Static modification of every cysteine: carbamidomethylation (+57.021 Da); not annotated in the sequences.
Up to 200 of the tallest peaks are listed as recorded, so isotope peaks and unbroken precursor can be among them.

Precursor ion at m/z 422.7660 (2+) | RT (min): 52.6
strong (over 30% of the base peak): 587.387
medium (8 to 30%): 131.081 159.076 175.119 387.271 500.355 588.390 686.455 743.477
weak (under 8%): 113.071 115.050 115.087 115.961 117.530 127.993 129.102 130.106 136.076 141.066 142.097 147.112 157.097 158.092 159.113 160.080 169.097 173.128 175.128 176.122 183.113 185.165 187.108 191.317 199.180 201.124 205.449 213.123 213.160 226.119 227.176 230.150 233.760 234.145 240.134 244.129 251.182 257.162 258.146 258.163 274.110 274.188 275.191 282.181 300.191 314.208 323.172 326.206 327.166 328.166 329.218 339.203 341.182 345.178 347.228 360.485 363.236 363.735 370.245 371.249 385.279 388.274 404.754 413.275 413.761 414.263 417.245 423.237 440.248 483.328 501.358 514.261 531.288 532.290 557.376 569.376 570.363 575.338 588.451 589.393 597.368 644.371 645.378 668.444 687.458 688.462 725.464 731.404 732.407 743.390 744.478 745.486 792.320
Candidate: TGVSIIVR
Confidence: almost certain
PTMs: none | Mass error: -0.4 ppm | Neutral mass: 843.517 Da | Order not fixed by the main ion series: none
Matched peaks: {"129.102": "internal GV-CO", "130.106": "internal GV-CO M+1", "131.081": "a2", "141.066": "b2-H2O", "157.097": "internal GV", "158.092": "y1-NH3", "159.076": "b2", "159.113": "internal VS-CO", "160.080": "b2 M+1", "169.097": "internal VS-H2O", "175.119": "y1", "176.122": "y1 M+1", "185.165": "internal IV-CO", "187.108": "internal VS", "199.180": "internal II-CO", "213.160": "internal IV", "226.119": "internal GVS-H2O", "227.176": "internal II", "230.150": "a3", "240.134": "b3-H2O", "244.129": "internal GVS", "257.162": "y2-NH3", "258.146": "b3", "258.163": "y2-NH3 M+1", "274.188": "y2", "275.191": "y2 M+1", "282.181": "internal VSI-H2O", "300.191": "internal VSI", "327.166": "b4-H2O", "328.166": "b4-H2O M+1", "345.178": "b4", "363.236": "y7-H2O++", "363.735": "y7-H2O++ M+1", "370.245": "y3-NH3", "371.249": "y3-NH3 M+1", "387.271": "y3", "388.274": "y3 M+1", "413.275": "internal VSII", "413.761": "p-H2O++", "414.263": "p-H2O++ M+1", "440.248": "b5-H2O", "483.328": "y4-NH3", "500.355": "y4", "501.358": "y4 M+1", "569.376": "y5-H2O", "570.363": "y5-NH3", "587.387": "y5", "588.390": "y5 M+1", "589.393": "y5 M+2", "668.444": "y6-H2O", "686.455": "y6", "687.458": "y6 M+1", "688.462": "y6 M+2", "725.464": "y7-H2O", "743.477": "y7", "744.478": "y7 M+1", "745.486": "y7 M+2"}
Probably mixed in: ISINLER/2 at m/z 422.75, with b2 201.124, b3 314.208, y3 417.245, y4 531.288, y5 644.371, y6 731.404

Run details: Cleavage enzyme: trypsin. Fragmentation: HCD; instrument: Orbitrap Exploris 480.